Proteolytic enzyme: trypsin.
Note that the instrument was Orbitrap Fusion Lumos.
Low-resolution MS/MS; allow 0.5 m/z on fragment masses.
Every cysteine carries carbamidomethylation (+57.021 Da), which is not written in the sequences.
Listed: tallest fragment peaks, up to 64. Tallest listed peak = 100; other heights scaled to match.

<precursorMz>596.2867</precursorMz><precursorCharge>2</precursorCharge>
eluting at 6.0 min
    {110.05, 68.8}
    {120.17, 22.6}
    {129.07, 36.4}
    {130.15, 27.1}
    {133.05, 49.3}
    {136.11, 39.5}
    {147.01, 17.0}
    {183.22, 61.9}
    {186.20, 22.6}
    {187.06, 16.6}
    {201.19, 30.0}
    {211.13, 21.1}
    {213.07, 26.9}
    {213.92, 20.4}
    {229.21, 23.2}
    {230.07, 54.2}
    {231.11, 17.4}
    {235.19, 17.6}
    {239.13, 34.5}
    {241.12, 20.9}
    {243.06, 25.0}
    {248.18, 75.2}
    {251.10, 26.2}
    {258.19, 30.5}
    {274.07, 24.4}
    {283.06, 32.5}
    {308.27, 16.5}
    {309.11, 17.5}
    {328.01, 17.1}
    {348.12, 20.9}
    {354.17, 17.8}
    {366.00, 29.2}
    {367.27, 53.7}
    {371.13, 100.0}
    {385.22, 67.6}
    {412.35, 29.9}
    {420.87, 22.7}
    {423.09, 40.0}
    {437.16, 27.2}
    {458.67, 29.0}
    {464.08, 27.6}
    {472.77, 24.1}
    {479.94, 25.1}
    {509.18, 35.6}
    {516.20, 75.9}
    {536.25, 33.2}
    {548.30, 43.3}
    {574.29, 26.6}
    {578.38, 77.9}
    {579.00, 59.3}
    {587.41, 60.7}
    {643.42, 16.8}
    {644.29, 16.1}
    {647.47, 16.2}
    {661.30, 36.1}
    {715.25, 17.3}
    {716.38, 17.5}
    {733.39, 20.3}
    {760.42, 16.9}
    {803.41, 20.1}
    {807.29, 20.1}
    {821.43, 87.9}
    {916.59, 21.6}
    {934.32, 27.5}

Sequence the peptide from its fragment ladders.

The neutral mass calculated from the precursor m/z 596.2867 and charge 2+ is 1190.559 Da.

Take water plus a proton (19.018) as the start and read the y series from the C-terminus:
y1 147.01: +127.99 = K/Q
y2 248.18: +101.17 = T
y3 385.22: +137.04 = H
y4 548.30: +163.08 = Y
y5 661.30: +113.00 = L/I
y6 821.43: +160.13 = C(+57.02)
From the last y ion to the intact peptide (MH+): 370.14 = an unread stretch

With a proton (1.007) as the starting point, the b ladder from the N-terminus reads:
b2 258.19: +257.18 = possibly A + W, or C(+57.02) + P, or E + K/Q, or R + T (order not shown)
b3 371.13: +112.94 = L/I
b ion 807.29: +436.16 = an unread stretch
Beyond the last b ion, up to the whole peptide (MH+, less water): 366.27 = an unread stretch

Putting the steps together: {257.18}LCLYHT(K/Q). This is not a full sequence. Read L as L or I.

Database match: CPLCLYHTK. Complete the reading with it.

The gap of 257.18 is C[Carbamidomethyl]P, calculated 257.083.
Its calculated mass is 1190.558 Da, and the precursor gives 1190.559.

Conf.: very strong
What each peak is:
m/z 110.05: imm. H
m/z 129.07: y1-H2O
m/z 133.05: a1
m/z 136.11: imm. Y
m/z 147.01: y1
m/z 230.07: a2
m/z 248.18: y2
m/z 258.19: b2
m/z 371.13: b3
m/z 385.22: y3
m/z 516.20: y8++
m/z 548.30: y4
m/z 587.41: p-H2O++
m/z 643.42: y5-H2O
m/z 661.30: y5
m/z 803.41: y6-H2O
m/z 807.29: b6
m/z 821.43: y6